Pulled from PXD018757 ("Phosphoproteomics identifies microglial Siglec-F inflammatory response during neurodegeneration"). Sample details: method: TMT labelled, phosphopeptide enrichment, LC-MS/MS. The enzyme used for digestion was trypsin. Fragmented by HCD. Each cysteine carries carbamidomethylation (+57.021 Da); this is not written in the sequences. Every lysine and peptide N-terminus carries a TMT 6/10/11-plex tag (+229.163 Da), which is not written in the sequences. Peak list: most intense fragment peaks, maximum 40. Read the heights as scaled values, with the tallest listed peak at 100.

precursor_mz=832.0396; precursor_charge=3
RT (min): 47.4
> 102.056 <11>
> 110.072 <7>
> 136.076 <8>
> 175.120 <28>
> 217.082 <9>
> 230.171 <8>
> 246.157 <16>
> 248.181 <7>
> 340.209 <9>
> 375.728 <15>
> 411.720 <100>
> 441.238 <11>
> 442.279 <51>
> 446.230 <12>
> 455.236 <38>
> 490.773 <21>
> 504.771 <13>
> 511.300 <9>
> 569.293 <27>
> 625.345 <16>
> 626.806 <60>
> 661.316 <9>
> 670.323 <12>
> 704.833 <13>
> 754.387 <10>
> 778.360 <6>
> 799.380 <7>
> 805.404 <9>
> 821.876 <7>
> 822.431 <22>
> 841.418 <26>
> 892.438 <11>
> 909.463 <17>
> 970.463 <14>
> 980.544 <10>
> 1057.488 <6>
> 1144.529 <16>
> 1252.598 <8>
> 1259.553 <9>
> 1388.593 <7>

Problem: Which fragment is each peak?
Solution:
imm E 102.056
imm Y 136.076
y1 175.120
internal SE 217.082
cleaved tag 230.171
y2 246.157
b5++ 411.720
y4 442.279
b6-H2O++ 446.230
b6++ 455.236
b7++ 504.771
y5-H3PO4 511.300
b8++ 569.293
y6-H3PO4 625.345
b9++ 626.806
b10-H2O++ 661.316
b10++ 670.323
b11-H2O++ 704.833
y7-H3PO4 754.387
b12++ 778.360
precursor-H3PO4+++ 799.380
b5-NH3 805.404
b13++ 821.876
b5 822.431
y8-H3PO4 841.418
b6-NH3 892.438
b6 909.463
y9-H3PO4 970.463
y10-H3PO4 1057.488
y11-H3PO4 1144.529
b9 1252.598
y12-H3PO4 1259.553
y13-H3PO4 1388.593

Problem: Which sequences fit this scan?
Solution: RASYDSVEDSSESENS[Phospho]PVAR (99%)